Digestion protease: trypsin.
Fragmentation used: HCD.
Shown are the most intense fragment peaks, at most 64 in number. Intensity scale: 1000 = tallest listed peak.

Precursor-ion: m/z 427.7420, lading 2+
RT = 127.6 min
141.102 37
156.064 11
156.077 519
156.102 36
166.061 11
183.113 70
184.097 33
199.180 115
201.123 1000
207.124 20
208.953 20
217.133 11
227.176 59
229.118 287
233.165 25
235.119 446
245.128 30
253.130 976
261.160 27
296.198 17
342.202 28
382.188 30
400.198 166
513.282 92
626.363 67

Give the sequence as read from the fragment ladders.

For precursor m/z 427.7420 and charge 2+: neutral mass 853.469 Da.

For the y series, read from the C-terminus and start from water plus a proton (19.018):
y1 156.077: +137.059 = H
y2 253.130: +97.053 = P
y3 400.198: +147.068 = F
y4 513.282: +113.084 = L/I
y5 626.363: +113.081 = L/I
The gap from the last y ion to the whole peptide (MH+) is 228.11, which corresponds to tentatively D + L/I, or E + V, order unknown

b ions: N-terminus first, starting mass one proton (1.007):
b2 229.118: +228.111 = tentatively D + L/I, or E + V, or M + P, order unknown
b3 342.202: +113.084 = L/I

These steps get as far as <228.111>LLFPH, leaving the gaps open. L stands for leucine or isoleucine, which have the same mass.

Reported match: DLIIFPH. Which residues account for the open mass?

DL accounts for the 228.111 gap (calc. 228.111).
Peptide mass: 853.470 Da (calculated).

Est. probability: 0.98
Explained peaks: a2 201.123, y2 253.130, y1 156.077, y2-18 235.119, b2 229.118, y3 400.198, internal-LI-28 199.180, y4 513.282, y5 626.363, internal-LI 227.176, y3-18 382.188, internal-FP 245.128, b3 342.202, internal-IF 261.160, internal-IF-28 233.165, internal-FP-28 217.133